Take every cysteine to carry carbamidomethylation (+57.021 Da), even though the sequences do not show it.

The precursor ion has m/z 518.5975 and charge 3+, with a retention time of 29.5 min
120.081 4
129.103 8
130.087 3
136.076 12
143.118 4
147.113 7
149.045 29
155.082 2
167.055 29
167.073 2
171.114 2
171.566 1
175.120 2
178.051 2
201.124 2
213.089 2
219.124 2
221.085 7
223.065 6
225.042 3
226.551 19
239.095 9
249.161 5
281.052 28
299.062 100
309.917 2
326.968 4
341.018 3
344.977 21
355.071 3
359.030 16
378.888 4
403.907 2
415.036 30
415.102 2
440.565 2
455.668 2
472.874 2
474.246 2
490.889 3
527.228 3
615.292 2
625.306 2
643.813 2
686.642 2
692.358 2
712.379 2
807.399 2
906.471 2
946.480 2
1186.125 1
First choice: VAPGPDAPHAYM[+15.9949]LAK
Estimated confidence: high
Modified residues: oxidation on M12 | Precursor mass error: -0.1 ppm | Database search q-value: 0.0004 | Measured neutral mass: 1552.771 Da
Marked peaks:
120.081 4 unassigned
129.103 8 y1-H2O
130.087 3 y1-NH3
136.076 12 Imm-Y
143.118 4 a2
147.113 7 y1
149.045 29 unassigned
155.082 2 unassigned
167.055 29 unassigned
167.073 2 unassigned
171.114 2 b2
171.566 1 unassigned
175.120 2 unassigned
178.051 2 unassigned
201.124 2 y2-NH3
213.089 2 unassigned
219.124 2 unassigned
221.085 7 unassigned
223.065 6 unassigned
225.042 3 unassigned
226.551 19 unassigned
239.095 9 unassigned
249.161 5 unassigned
281.052 28 unassigned
299.062 100 unassigned
309.917 2 unassigned
326.968 4 unassigned
341.018 3 unassigned
344.977 21 unassigned
355.071 3 unassigned
359.030 16 unassigned
378.888 4 unassigned
403.907 2 unassigned
415.036 30 unassigned
415.102 2 unassigned
440.565 2 unassigned
455.668 2 unassigned
472.874 2 unassigned
474.246 2 unassigned
490.889 3 unassigned
527.228 3 unassigned
615.292 2 y11(2+)
625.306 2 unassigned
643.813 2 y12(2+)
686.642 2 unassigned
692.358 2 unassigned
712.379 2 y6
807.399 2 unassigned
906.471 2 unassigned
946.480 2 y8
1186.125 1 unassigned

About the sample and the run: Organism: Fomitopsis pinicola. Proteolysis: trypsin. MS/MS acquired on Orbitrap Exploris 480.